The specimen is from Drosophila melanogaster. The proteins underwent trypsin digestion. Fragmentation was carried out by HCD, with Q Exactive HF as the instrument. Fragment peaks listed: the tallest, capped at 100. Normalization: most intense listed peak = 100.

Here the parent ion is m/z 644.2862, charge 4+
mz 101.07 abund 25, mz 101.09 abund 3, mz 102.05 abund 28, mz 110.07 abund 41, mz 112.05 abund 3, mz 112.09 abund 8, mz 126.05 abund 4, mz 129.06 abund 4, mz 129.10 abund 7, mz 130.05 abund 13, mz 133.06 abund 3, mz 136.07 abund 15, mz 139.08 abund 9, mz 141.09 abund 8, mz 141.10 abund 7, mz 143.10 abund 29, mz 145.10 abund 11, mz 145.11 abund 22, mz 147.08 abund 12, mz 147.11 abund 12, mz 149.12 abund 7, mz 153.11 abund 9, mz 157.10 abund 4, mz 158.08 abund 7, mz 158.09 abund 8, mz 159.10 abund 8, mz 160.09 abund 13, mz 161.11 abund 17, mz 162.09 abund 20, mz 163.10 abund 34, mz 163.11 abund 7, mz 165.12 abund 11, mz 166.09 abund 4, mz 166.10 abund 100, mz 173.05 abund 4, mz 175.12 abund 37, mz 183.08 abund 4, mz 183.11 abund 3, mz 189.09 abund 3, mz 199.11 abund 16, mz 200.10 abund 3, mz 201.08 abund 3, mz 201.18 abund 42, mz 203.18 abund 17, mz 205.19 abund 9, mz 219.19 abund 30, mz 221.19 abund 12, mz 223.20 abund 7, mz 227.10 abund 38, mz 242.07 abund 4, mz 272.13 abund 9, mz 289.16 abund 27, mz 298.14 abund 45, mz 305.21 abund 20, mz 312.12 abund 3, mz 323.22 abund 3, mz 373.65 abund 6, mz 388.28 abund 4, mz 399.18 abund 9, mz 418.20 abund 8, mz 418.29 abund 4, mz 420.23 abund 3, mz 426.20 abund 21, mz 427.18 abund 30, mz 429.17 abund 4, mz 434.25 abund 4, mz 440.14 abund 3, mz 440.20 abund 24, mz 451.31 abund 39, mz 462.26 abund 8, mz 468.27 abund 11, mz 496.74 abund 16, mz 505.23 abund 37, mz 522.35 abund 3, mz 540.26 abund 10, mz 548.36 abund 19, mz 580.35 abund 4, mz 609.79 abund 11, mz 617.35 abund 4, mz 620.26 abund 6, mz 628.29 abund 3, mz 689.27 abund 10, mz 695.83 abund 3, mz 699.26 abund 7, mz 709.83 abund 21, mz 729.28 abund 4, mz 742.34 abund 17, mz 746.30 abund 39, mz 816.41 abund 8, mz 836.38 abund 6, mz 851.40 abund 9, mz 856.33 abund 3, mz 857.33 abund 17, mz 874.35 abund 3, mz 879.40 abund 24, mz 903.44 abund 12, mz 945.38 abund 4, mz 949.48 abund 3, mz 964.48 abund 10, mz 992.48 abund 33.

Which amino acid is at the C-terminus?
R, that is, arginine.

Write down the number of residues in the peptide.
19 amino acid residues.

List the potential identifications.
(itraq8)-YC(cam)NHLPEAELAQGS(ph)DSENR
Estimated probability: 0.99

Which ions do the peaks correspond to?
[(101.07, "imm. Q"), (102.05, "imm. E"), (110.07, "imm. H"), (112.09, "imm. R-NH3"), (136.07, "imm. Y"), (158.09, "y1-NH3"), (175.12, "y1"), (272.13, "y2-NH3"), (289.16, "y2"), (298.14, "int. PEA"), (305.21, "whole tag"), (373.65, "y7-H3PO4^2+"), (418.20, "y3"), (427.18, "int. PEAE"), (440.20, "b4^2+"), (468.27, "b1"), (496.74, "b5^2+"), (505.23, "y4"), (540.26, "int. PEAEL"), (609.79, "b7^2+"), (620.26, "y5"), (628.29, "b2"), (689.27, "y6-H3PO4"), (709.83, "b9^2+"), (742.34, "b3"), (746.30, "y7-H3PO4"), (851.40, "a4"), (874.35, "y8-H3PO4"), (879.40, "b4"), (945.38, "y9-H3PO4"), (964.48, "a5"), (992.48, "b5")]